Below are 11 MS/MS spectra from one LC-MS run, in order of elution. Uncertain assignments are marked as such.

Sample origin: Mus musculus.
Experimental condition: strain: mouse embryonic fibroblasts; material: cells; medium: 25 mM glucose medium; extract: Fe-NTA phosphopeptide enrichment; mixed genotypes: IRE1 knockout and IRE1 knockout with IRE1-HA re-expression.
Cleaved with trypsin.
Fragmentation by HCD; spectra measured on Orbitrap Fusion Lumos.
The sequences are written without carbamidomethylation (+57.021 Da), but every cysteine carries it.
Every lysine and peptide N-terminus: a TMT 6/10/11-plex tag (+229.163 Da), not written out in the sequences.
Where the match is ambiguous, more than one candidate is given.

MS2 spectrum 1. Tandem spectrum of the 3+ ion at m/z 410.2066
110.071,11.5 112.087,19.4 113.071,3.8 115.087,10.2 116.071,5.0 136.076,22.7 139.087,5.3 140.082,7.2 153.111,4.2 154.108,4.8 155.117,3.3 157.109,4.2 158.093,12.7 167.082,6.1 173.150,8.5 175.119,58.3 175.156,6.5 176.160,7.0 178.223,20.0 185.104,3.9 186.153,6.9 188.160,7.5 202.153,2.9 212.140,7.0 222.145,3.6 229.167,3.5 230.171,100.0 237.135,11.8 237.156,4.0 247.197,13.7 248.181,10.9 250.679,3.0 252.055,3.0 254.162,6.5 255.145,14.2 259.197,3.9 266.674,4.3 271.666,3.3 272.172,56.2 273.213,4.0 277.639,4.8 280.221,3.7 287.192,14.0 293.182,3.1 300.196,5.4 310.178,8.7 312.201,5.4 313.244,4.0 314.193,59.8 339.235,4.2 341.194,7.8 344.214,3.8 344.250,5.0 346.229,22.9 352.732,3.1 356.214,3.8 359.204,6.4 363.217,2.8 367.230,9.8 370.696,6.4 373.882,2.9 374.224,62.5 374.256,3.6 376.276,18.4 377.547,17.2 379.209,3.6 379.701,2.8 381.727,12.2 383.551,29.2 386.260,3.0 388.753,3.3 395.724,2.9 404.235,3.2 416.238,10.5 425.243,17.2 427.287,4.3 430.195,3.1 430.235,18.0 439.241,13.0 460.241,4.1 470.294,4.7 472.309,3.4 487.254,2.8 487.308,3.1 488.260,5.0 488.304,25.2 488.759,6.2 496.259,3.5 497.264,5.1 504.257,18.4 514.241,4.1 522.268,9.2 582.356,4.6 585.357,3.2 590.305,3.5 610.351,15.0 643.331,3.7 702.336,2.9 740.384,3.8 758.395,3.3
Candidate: GSPRYS[Phospho]PR - 99%
Molecular formula: C47[13C]4H83N15[15N]O17P; Protein: Serine/arginine-rich splicing factor 1 (Srsf1, Q6PDM2)
Peak assignments: 112.087 is R-NH3 immonium | 136.076 is Y immonium | 157.109 is y1-H2O | 158.093 is y1-NH3 | 175.119 is y1 | 230.171 is tag ion | 254.162 is y2-H2O | 255.145 is y2-NH3 | 259.197 is a1 | 272.172 is y2 | 287.192 is b1 | 314.193 is b4++ | 341.194 is y3-H3PO4 | 346.229 is a2 | 356.214 is b2-H2O | 374.224 is b2 | 377.547 is prec-H3PO4+++ | 379.209 is y6-H3PO4++ | 395.724 is b5++ | 430.235 is b6-H3PO4++ | 504.257 is y4-H3PO4 | 610.351 is b4-NH3

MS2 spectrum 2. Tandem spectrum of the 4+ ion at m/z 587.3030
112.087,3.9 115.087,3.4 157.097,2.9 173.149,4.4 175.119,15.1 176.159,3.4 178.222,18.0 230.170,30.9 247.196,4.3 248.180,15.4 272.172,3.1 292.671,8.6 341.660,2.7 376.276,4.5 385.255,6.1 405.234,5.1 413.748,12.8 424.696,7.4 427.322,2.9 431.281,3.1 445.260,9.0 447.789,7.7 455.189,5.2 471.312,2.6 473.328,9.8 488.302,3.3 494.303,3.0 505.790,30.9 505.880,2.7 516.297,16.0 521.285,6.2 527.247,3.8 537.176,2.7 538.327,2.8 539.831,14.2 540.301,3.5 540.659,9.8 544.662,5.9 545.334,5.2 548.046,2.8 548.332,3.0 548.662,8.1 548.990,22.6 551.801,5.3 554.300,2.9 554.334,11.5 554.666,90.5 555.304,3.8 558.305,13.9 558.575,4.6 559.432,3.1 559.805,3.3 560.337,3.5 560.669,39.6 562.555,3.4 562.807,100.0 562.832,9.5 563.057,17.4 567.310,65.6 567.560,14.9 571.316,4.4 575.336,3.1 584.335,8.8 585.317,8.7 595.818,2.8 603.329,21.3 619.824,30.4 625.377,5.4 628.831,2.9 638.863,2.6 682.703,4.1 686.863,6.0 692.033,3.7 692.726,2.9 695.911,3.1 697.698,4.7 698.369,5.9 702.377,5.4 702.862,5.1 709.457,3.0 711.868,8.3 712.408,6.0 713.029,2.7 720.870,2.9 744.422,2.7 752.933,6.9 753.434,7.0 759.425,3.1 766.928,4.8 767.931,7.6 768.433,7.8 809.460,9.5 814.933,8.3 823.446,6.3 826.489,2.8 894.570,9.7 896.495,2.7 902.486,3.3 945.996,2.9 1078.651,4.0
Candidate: GASASPQGRQS[Phospho]PSPSTRPIR - 98%
Molecular formula: C91[13C]4H162N32[15N]O34P; Protein: Serine/arginine repetitive matrix protein 1 (Srrm1, Q52KI8)
Peak assignments: 112.087 is R-NH3 immonium | 175.119 is y1 | 230.170 is tag ion | 385.255 is y3 | 405.234 is y7-NH3++ | 413.748 is y7++ | 445.260 is b3 | 488.302 is a4 | 505.790 is y9++ | 516.297 is b4 | 521.285 is b9++ | 540.301 is y10-H3PO4++ | 562.807 is prec-H3PO4++++ | 563.057 is prec-H3PO4++++ iso1 | 575.336 is a5 | 585.317 is b10++ | 603.329 is b5 | 619.824 is b11-H3PO4++ | 625.377 is y5-NH3 | 711.868 is b13-H3PO4++ | 712.408 is y6-NH3 | 809.460 is y7-NH3 | 823.446 is y15-H3PO4++ | 826.489 is y7 | 896.495 is y8-NH3 | 902.486 is y17-H3PO4++ | 945.996 is y18-H3PO4++

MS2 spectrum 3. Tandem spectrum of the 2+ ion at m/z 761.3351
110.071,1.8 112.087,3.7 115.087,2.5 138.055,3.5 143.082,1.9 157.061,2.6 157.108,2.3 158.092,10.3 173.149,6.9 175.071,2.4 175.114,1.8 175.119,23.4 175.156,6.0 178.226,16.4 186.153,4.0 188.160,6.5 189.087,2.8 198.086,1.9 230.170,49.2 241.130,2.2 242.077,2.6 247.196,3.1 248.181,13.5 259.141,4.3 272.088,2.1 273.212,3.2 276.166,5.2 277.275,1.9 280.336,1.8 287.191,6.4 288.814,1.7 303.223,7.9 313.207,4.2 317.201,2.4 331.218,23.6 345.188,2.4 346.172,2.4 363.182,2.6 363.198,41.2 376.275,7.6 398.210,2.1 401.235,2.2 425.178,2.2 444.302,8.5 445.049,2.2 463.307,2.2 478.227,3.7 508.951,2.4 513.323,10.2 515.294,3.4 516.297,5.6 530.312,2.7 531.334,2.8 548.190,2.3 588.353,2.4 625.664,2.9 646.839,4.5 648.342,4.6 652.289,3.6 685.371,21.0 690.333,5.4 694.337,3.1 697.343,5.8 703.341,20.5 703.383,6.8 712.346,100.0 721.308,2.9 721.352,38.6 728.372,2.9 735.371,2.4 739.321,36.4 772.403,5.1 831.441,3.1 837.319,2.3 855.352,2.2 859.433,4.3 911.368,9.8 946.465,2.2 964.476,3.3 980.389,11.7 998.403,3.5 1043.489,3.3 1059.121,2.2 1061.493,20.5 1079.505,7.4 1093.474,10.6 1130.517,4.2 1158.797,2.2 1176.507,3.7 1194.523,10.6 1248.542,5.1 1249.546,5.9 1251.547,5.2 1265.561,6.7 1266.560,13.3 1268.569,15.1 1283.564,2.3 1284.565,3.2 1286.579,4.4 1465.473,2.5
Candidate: TLS[Phospho]GDSSSDSTR - 98%
Molecular formula: C53[13C]4H98N16[15N]O29P; Protein: Lysine-specific demethylase 2A (Kdm2a, P59997)
Peak assignments: 112.087 is R-NH3 immonium | 157.061 is int. SS-H2O | 157.108 is y1-H2O | 158.092 is y1-NH3 | 175.071 is int. SS | 175.119 is y1 | 189.087 is int. ST | 230.170 is tag ion | 259.141 is y2-NH3 | 276.166 is y2 | 303.223 is a1 | 331.218 is b1 | 345.188 is y3-H2O | 346.172 is y3-NH3 | 363.198 is y3 | 444.302 is b2 | 478.227 is y4 | 513.323 is b3-H3PO4 | 652.289 is y6 | 685.371 is b5-H3PO4 | 712.346 is prec-H3PO4++ | 721.308 is y7-H2O | 739.321 is y7 | 772.403 is b6-H3PO4 | 837.319 is y8-NH3 | 859.433 is b7-H3PO4 | 911.368 is y9 | 946.465 is b8-H3PO4 | 980.389 is y10-H3PO4 | 1061.493 is b9-H3PO4 | 1093.474 is y11-H3PO4

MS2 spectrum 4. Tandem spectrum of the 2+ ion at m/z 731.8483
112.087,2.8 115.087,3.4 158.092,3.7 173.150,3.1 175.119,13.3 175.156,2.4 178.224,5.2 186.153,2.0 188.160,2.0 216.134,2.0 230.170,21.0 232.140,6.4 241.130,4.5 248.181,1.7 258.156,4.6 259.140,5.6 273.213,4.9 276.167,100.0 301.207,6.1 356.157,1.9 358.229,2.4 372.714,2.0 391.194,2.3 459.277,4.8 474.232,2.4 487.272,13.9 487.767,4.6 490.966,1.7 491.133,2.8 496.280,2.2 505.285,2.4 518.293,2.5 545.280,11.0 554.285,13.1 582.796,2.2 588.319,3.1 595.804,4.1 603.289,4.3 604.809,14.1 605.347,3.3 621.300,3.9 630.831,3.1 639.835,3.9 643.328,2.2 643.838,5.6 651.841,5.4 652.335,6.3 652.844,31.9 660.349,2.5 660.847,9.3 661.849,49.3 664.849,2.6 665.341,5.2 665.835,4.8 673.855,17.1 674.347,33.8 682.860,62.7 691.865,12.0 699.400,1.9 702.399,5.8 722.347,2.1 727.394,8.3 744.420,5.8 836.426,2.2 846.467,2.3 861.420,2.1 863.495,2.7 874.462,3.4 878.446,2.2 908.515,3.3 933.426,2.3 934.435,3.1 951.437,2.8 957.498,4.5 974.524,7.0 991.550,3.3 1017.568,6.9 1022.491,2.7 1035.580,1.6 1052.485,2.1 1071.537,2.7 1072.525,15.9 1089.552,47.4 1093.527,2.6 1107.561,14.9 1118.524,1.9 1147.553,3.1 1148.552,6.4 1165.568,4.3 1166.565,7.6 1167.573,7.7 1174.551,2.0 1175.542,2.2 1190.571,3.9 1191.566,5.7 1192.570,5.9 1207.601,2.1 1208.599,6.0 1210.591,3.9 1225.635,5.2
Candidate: AGETRFT[Phospho]DTR - 99%
Molecular formula: C55[13C]4H97N17[15N]O23P; Protein: Elongation factor 2 (Eef2, P58252)
Peak assignments: 112.087 is R-NH3 immonium | 158.092 is y1-NH3 | 175.119 is y1 | 230.170 is tag ion | 258.156 is y2-H2O | 259.140 is y2-NH3 | 273.213 is a1 | 276.167 is y2 | 301.207 is b1 | 358.229 is b2 | 372.714 is b5++ | 391.194 is y3 | 459.277 is a3 | 474.232 is y4-H3PO4 | 487.272 is b3 | 487.767 is b7-H3PO4++ | 545.280 is b8-H3PO4++ | 588.319 is b4 | 595.804 is b9-H3PO4++ | 621.300 is y5-H3PO4 | 682.860 is prec-H3PO4++ | 727.394 is b5-NH3 | 744.420 is b5 | 874.462 is b6-NH3 | 878.446 is y7-H3PO4 | 974.524 is b7-H3PO4 | 1089.552 is b8-H3PO4

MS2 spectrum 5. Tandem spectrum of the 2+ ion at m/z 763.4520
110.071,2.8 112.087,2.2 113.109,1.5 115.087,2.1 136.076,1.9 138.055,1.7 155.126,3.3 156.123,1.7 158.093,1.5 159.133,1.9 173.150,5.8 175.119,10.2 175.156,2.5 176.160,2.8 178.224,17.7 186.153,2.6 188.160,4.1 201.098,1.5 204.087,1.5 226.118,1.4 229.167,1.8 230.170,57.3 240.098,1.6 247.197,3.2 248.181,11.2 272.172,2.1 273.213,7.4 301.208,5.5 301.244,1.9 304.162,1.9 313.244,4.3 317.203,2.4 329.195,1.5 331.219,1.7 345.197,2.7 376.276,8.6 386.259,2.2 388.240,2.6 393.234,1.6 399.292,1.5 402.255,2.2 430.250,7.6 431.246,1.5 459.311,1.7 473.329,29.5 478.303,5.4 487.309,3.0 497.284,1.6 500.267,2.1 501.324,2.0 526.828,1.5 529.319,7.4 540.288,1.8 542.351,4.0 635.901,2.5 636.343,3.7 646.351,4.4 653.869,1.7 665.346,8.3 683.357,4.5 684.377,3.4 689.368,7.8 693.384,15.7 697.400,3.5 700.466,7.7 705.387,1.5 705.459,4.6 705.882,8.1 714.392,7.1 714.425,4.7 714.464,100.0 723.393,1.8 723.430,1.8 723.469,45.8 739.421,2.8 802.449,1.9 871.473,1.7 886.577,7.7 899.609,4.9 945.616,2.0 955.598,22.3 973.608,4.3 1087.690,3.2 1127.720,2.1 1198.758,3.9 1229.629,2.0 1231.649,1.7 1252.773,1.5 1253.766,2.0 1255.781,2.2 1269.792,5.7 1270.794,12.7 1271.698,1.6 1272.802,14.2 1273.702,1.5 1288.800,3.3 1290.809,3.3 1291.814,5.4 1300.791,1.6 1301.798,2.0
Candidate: AEVKS[Phospho]PK - 99%
Molecular formula: C57[13C]12H120N12[15N]3O20P; Protein: AHNAK nucleoprotein (Ahnak, E9Q616)
Peak assignments: 230.170 is tag ion | 273.213 is a1 | 301.208 is b1 | 376.276 is y1 | 402.255 is a2 | 430.250 is b2 | 473.329 is y2 | 478.303 is b5-H3PO4++ | 501.324 is a3 | 526.828 is b6-H3PO4++ | 529.319 is b3 | 542.351 is y3-H3PO4 | 714.464 is prec-H3PO4++ | 886.577 is b4 | 899.609 is y4-H3PO4 | 955.598 is b5-H3PO4 | 1127.720 is y6-H3PO4

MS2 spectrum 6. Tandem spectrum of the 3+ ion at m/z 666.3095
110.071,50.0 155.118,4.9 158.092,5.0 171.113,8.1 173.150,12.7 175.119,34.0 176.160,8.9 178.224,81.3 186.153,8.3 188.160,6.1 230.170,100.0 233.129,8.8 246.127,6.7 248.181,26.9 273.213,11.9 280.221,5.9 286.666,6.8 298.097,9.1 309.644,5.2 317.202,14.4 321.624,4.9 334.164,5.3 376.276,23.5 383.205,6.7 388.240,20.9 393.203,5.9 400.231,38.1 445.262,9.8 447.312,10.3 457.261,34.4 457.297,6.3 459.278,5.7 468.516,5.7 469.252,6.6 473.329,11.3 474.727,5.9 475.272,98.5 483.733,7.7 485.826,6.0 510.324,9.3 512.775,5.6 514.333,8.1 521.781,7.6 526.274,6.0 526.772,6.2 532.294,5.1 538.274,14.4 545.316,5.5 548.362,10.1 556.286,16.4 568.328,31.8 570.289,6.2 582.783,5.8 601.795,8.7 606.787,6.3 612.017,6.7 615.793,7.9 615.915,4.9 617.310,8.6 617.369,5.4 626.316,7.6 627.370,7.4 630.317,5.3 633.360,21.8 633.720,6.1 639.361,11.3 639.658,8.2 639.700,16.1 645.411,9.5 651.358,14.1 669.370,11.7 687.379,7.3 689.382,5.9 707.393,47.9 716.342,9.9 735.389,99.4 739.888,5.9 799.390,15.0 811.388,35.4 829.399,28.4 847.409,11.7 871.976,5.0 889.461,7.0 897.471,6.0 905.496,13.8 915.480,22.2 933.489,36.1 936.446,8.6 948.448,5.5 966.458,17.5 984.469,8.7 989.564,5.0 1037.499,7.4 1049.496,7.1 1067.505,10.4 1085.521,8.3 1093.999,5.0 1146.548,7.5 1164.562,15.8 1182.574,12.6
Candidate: SASPYPTHCLSS[Phospho]PQR - 95%
Molecular formula: C79[13C]4H131N23[15N]O29PS; Protein: Zinc finger CCCH domain-containing protein 13 (Zc3h13, E9Q784)
Peak assignments: 110.071 is H immonium | 158.092 is y1-NH3 | 175.119 is y1 | 230.170 is tag ion | 317.202 is b1 | 383.205 is y3-NH3 | 388.240 is b2 | 400.231 is y3 | 457.261 is b3-H2O | 469.252 is y4-H3PO4 | 475.272 is b3 | 483.733 is y8-H3PO4++ | 526.772 is b8-H2O++ | 556.286 is y5-H3PO4 | 582.783 is y10-H3PO4++ | 606.787 is b9-H2O++ | 615.793 is b9++ | 669.370 is y6-H3PO4 | 707.393 is a5 | 735.389 is b5 | 829.399 is y7-H3PO4 | 905.496 is a7 | 915.480 is b7-H2O | 933.489 is b7 | 966.458 is y8-H3PO4 | 1067.505 is y9-H3PO4 | 1164.562 is y10-H3PO4

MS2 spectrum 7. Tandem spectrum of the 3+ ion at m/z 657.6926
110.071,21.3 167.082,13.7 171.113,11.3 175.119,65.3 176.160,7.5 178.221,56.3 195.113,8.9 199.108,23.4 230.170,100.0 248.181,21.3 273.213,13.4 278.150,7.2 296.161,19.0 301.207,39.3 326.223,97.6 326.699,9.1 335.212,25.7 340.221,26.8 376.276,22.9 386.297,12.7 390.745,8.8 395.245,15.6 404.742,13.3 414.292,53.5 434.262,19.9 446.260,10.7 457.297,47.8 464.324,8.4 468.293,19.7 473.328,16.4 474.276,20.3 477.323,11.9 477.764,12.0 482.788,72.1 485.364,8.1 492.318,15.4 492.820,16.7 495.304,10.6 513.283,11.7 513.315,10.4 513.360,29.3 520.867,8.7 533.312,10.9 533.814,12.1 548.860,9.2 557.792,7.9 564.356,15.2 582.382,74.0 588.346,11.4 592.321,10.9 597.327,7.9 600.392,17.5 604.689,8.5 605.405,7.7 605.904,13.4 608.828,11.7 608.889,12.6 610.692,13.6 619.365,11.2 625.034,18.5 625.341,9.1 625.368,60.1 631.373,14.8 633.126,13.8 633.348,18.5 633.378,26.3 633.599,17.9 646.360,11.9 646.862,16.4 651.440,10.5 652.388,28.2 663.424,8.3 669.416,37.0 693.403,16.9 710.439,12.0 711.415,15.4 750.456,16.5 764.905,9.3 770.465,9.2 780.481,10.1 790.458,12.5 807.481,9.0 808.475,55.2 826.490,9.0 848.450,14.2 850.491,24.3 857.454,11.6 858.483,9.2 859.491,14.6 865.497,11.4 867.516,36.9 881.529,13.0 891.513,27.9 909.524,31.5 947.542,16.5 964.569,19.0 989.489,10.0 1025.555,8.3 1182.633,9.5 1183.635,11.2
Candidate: ALVS[Phospho]PETPPTPGALRR - 98%
Molecular formula: C81[13C]4H145N23[15N]O27P; Protein: Rho guanine nucleotide exchange factor 17 (Arhgef17, Q80U35)
Peak assignments: 175.119 is y1 | 230.170 is tag ion | 273.213 is a1 | 278.150 is int. TPP-H2O | 296.161 is int. TPP | 301.207 is b1 | 326.699 is y6-NH3++ | 335.212 is y6++ | 386.297 is a2 | 414.292 is b2 | 434.262 is y8++ | 474.276 is y9-NH3++ | 482.788 is y9++ | 485.364 is a3 | 495.304 is int. PGALR | 513.360 is b3 | 533.312 is y10++ | 533.814 is y10++ iso1 | 582.382 is b4-H3PO4 | 625.034 is prec-H3PO4+++ | 646.360 is y12++ | 646.862 is y12++ iso1 | 652.388 is y6-NH3 | 669.416 is y6 | 770.465 is y7 | 808.475 is b6-H3PO4 | 850.491 is y8-NH3 | 867.516 is y8 | 909.524 is b7-H3PO4 | 947.542 is y9-NH3 | 964.569 is y9 | 989.489 is b7-H2O

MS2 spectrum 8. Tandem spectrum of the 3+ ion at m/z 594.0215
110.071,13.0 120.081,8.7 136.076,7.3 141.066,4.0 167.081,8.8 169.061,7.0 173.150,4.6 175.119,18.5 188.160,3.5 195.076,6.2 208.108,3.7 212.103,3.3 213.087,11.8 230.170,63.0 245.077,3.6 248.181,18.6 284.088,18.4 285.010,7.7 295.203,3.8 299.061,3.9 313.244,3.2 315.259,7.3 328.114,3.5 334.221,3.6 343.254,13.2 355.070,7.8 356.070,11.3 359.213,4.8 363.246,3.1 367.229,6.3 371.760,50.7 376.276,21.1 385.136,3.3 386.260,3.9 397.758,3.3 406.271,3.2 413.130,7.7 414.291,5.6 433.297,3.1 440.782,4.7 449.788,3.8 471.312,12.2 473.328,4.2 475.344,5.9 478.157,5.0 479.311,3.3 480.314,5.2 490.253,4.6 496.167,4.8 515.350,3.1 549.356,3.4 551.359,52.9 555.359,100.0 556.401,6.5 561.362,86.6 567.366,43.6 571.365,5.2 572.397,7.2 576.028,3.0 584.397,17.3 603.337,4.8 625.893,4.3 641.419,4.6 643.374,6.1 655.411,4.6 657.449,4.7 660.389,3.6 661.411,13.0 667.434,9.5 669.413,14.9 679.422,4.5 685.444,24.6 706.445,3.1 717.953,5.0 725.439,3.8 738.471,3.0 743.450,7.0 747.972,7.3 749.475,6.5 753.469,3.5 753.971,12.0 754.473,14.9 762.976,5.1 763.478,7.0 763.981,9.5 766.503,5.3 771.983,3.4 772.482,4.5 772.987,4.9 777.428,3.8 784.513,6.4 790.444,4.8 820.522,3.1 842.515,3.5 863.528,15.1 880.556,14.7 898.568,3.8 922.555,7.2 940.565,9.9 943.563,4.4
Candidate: LAGLTVSS[Phospho]PLKR - 98%
Molecular formula: C71[13C]8H141N18[15N]2O23P; Protein: Protein phosphatase Slingshot homolog 1 (Ssh1, Q76I79)
Peak assignments: 175.119 is y1 | 230.170 is tag ion | 315.259 is a1 | 343.254 is b1 | 363.246 is y4-NH3++ | 371.760 is y4++ | 406.271 is y5-H3PO4++ | 414.291 is b2 | 449.788 is y6-H3PO4++ | 471.312 is b3 | 515.350 is y2-NH3 | 556.401 is a4 | 561.362 is prec-H3PO4+++ | 584.397 is b4 | 657.449 is a5 | 667.434 is b5-H2O | 685.444 is b5 | 766.503 is b6-H2O | 784.513 is b6 | 898.568 is y6-H3PO4 | 940.565 is b8-H3PO4

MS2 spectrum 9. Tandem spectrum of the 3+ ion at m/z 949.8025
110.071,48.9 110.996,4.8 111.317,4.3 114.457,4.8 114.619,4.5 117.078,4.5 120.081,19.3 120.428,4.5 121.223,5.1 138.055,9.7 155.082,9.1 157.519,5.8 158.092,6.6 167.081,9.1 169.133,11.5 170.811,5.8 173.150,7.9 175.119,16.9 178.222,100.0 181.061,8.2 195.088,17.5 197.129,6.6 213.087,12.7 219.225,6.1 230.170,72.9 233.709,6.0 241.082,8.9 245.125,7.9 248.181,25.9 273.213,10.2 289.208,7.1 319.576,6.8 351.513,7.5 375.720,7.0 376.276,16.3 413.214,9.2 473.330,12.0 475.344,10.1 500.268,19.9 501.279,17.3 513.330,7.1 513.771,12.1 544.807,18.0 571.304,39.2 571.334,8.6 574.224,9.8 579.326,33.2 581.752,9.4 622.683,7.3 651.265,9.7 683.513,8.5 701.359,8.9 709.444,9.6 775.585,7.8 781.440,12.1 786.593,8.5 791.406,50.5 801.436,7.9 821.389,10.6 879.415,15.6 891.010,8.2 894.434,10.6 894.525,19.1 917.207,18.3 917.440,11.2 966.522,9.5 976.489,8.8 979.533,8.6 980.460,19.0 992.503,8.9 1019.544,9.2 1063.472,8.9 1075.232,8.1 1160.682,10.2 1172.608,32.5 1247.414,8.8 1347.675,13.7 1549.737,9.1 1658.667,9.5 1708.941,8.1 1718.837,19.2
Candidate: S[Phospho]NSAPLIHGLSDSSPVFQAEAPSAR - 50%; or SNS[Phospho]APLIHGLSDSSPVFQAEAPSAR - 40%
Protein: P2R1A-PPP2R2A-interacting phosphatase regulator 1 (Pabir1, Q9DB52)
Peak assignments under the best match: 110.071 is H immonium | 120.081 is F immonium | 158.092 is y1-NH3 | 175.119 is y1 | 230.170 is tag ion | 413.214 is y4-NH3 | 500.268 is b3-H3PO4 | 501.279 is y5 | 544.807 is b9-H3PO4++ | 571.304 is b4-H3PO4 | 651.265 is b4-H2O | 701.359 is y7 | 781.440 is b6-H3PO4 | 879.415 is b6 | 894.525 is b7-H3PO4 | 976.489 is y9 | 992.503 is b7 | 1172.608 is y11 | 1718.837 is y17

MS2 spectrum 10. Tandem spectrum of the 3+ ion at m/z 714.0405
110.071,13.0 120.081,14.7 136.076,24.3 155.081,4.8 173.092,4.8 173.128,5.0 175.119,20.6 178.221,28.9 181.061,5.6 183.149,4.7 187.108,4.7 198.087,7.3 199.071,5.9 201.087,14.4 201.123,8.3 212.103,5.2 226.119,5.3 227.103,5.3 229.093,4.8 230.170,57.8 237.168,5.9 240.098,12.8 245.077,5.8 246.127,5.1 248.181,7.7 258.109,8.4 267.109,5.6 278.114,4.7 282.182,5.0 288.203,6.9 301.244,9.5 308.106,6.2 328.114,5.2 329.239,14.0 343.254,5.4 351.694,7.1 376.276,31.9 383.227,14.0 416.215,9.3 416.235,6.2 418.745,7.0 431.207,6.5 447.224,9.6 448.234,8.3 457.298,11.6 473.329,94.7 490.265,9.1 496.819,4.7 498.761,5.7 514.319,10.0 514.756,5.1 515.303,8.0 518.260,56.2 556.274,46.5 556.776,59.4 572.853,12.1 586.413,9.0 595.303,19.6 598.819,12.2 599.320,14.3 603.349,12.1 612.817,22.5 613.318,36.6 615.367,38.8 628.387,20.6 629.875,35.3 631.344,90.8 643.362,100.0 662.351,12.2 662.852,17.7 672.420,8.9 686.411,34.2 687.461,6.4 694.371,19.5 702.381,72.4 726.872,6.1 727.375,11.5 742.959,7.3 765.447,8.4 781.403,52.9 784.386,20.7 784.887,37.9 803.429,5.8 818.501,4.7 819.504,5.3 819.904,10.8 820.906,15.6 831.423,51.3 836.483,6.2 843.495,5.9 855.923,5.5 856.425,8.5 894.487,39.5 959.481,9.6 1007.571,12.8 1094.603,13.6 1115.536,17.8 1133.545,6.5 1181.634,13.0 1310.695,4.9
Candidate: CGAIAEQSSLLSVFCLR - 99%
Molecular formula: C89[13C]4H155N24[15N]O28S2; Protein: Leucine-rich PPR motif-containing protein, mitochondrial (Lrpprc, Q6PB66)
Peak assignments: 120.081 is F immonium | 175.119 is y1 | 230.170 is tag ion | 288.203 is y2 | 416.215 is int. QSSL | 431.207 is y3-NH3 | 447.224 is b2 | 448.234 is y3 | 490.265 is a3 | 518.260 is b3 | 595.303 is y4 | 603.349 is a4 | 631.344 is b4 | 694.371 is y5 | 702.381 is b5 | 781.403 is y6 | 803.429 is a6 | 831.423 is b6 | 894.487 is y7 | 959.481 is b7 | 1007.571 is y8 | 1094.603 is y9 | 1115.536 is b9-H2O | 1133.545 is b9 | 1181.634 is y10

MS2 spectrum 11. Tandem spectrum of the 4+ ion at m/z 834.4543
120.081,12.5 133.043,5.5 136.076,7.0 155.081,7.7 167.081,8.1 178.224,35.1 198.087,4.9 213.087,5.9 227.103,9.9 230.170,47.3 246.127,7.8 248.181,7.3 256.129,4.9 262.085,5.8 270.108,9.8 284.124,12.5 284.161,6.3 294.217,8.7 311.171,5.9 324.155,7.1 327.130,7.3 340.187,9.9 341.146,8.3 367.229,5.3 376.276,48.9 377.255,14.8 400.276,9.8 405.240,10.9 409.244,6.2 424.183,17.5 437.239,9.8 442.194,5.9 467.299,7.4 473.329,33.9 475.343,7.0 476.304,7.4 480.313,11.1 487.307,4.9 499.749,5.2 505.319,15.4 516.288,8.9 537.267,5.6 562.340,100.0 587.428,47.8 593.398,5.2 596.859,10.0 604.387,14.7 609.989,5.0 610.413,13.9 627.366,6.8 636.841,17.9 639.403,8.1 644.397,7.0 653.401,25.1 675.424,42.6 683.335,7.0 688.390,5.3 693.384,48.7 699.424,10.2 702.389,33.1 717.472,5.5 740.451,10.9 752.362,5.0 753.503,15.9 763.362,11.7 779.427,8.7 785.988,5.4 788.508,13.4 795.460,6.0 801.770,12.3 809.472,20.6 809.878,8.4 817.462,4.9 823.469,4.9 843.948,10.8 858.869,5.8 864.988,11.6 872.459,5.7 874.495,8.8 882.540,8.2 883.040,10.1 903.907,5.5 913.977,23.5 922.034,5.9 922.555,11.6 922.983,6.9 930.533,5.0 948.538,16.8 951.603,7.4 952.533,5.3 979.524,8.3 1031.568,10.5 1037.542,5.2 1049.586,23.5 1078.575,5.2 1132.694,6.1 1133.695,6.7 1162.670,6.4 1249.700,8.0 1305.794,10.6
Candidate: KPS[Phospho]PTPGSLPGEGTLQSLTCLIGEK - 95%
Molecular formula: C135[13C]12H248N32[15N]3O47PS; Protein: Activated CDC42 kinase 1 (Tnk2, O54967)
Peak assignments: 133.043 is C(cam) immonium | 155.081 is int. PG | 230.170 is tag ion | 256.129 is int. TPG | 262.085 is int. TC | 284.124 is int. PGE | 294.217 is b1++ | 341.146 is int. PGEG | 376.276 is y1 | 377.255 is b3-H3PO4++ | 442.194 is int. PGEGT | 476.304 is b5-H3PO4++ | 487.307 is y2-H2O | 505.319 is y2 | 516.288 is b5-H2O++ | 562.340 is y3 | 587.428 is b1 | 596.859 is b8-H3PO4++ | 636.841 is b8-H2O++ | 653.401 is b9-H3PO4++ | 675.424 is y4 | 693.384 is b9-H2O++ | 702.389 is b9++ | 753.503 is b3-H3PO4 | 779.427 is b11++ | 788.508 is y5 | 843.948 is b12++ | 872.459 is b13++ | 913.977 is b14-H2O++ | 922.983 is b14++ | 948.538 is b4 | 951.603 is b5-H3PO4 | 979.524 is b15++ | 1031.568 is b5-H2O | 1049.586 is b5 | 1162.670 is y8 | 1249.700 is y9 | 1305.794 is b9-H3PO4